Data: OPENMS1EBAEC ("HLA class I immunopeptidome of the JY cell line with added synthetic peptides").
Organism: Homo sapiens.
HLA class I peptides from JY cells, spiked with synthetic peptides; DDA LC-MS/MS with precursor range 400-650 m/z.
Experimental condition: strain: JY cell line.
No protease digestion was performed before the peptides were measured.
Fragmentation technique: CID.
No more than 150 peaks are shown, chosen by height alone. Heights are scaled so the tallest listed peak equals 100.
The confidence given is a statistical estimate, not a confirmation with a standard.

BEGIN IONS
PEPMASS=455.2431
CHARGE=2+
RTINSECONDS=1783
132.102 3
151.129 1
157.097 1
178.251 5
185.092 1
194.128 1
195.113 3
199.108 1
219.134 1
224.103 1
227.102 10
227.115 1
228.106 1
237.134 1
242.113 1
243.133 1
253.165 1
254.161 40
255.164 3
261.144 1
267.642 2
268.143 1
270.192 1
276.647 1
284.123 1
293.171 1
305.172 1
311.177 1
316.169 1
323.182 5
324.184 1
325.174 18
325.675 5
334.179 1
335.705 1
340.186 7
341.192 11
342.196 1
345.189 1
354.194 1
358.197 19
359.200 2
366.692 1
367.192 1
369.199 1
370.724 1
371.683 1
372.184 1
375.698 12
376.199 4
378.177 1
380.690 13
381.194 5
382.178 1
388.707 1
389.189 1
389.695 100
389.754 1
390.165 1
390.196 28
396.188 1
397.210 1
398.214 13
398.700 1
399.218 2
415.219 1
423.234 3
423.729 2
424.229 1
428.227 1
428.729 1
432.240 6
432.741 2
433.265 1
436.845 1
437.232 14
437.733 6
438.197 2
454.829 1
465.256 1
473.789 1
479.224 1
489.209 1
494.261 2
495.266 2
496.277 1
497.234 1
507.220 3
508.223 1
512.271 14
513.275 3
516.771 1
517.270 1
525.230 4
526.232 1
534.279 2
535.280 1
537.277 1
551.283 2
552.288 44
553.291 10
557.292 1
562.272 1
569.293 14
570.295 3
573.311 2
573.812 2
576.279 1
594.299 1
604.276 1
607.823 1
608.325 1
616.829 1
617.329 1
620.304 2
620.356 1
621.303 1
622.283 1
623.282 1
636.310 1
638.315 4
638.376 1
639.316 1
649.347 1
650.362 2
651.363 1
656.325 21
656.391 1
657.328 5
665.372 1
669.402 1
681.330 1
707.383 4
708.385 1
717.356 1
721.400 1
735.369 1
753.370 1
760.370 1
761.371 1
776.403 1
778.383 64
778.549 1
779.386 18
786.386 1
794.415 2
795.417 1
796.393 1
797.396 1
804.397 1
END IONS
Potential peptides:
- RPSGPGPEL | 99%
Modifications: none | Monoisotopic mass: 908.4716 Da | Matched intensity: 82% | Cleavages seen: 8 of 8 | Residues whose order the peaks leave open: none
Peak identities: 132.10 y1, 157.10 int PS-CO, 185.09 int PS, 199.11 int PE-CO, 224.10 int PSG-H2O, 227.10 int PE, 228.11 int PE+i, 237.13 b2-NH3, 242.11 int PSG, 243.13 y2-H2O, 254.16 b2, 255.16 b2+i, 261.14 y2, 267.64 b6-H2O^2, 268.14 b6-H2O^2+i, 276.65 b6^2, 284.12 int GPE, 316.17 b7-H2O^2, 323.18 b3-H2O, 324.18 b3-H2O+i, 325.17 b7^2, 325.68 b7^2+i, 340.19 y3-H2O, 341.19 b3, 342.20 b3+i, 358.20 y3, 359.20 y3+i, 380.69 b8-H2O^2, 381.19 b8-H2O^2+i, 389.70 b8^2, 390.20 b8^2+i, 396.19 int PSGPG, 397.21 y4-H2O, 398.21 b4, 399.22 b4+i, 415.22 y4, 494.26 y5-H2O, 495.27 b5, 512.27 y5, 513.28 y5+i, 534.28 b6-H2O, 535.28 b6-H2O+i, 551.28 y6-H2O, 552.29 b6, 553.29 b6+i, 569.29 y6, 570.30 y6+i, 638.32 y7-H2O, 639.32 y7-H2O+i, 649.35 b7, 656.33 y7, 657.33 y7+i, 735.37 y8-H2O, 753.37 y8, 760.37 b8-H2O, 761.37 b8-H2O+i, 778.38 b8, 779.39 b8+i